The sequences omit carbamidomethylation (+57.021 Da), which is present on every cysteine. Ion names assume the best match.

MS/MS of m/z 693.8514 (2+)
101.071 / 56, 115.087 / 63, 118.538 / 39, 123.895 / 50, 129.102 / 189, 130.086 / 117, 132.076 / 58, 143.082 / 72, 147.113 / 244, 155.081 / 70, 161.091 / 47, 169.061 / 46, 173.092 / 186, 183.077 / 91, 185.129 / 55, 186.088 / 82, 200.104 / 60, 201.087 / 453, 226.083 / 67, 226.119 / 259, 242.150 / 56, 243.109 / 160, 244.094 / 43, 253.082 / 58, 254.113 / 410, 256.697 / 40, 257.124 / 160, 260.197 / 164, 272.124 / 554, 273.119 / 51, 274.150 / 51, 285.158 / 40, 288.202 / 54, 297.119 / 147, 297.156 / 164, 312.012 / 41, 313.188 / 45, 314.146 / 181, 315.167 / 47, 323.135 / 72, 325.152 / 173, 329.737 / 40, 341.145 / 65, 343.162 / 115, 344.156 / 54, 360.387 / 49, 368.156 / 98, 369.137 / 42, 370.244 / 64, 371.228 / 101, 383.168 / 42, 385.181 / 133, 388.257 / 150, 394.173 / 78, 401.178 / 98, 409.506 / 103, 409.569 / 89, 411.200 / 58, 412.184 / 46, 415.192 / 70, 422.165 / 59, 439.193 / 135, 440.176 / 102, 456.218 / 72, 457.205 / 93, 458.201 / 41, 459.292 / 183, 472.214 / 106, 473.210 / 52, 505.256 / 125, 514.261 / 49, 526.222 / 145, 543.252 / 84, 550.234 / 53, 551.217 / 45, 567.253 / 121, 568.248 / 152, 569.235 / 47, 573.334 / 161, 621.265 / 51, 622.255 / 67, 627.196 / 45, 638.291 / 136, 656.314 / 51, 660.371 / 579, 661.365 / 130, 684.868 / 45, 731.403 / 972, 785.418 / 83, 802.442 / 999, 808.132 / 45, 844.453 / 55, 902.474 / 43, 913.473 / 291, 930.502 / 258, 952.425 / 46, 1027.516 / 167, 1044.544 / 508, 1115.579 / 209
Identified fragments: 101.071 = imm Q, 115.087 = internal AA-CO, 129.102 = y1-H2O, 130.086 = y1-NH3, 143.082 = internal AA, 147.113 = y1, 173.092 = a2, 183.077 = b2-H2O, 186.088 = internal AN, 201.087 = b2, 242.150 = internal QL, 243.109 = internal NQ, 254.113 = b3-H2O, 257.124 = internal AAN, 260.197 = y2, 272.124 = b3, 314.146 = internal ANQ, 315.167 = a4, 325.152 = b4-H2O, 343.162 = b4, 370.244 = y3-H2O, 371.228 = y3-NH3, 385.181 = internal AANQ, 388.257 = y3, 415.192 = internal NDGK, 439.193 = b5-H2O, 440.176 = b5-NH3, 457.205 = b5, 514.261 = y9-NH3²⁺, 567.253 = b6-H2O, 785.418 = y7-NH3, 802.442 = y7, 913.473 = y8-NH3, 930.502 = y8, 1027.516 = y9-NH3, 1044.544 = y9, 1115.579 = y10
Suggested sequence: EAAANQNDGKQLK [55%]; else EAAANNQDGKQLK [20%]
The peaks leave doubt about the order of one residue pair.

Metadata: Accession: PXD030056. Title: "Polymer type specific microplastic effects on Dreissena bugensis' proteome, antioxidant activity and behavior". The sample under study is from Dreissena rostriformis bugensis. The sample: material: digestive gland. Proteins were proteolysed with trypsin. Data were collected on Q Exactive HF-X.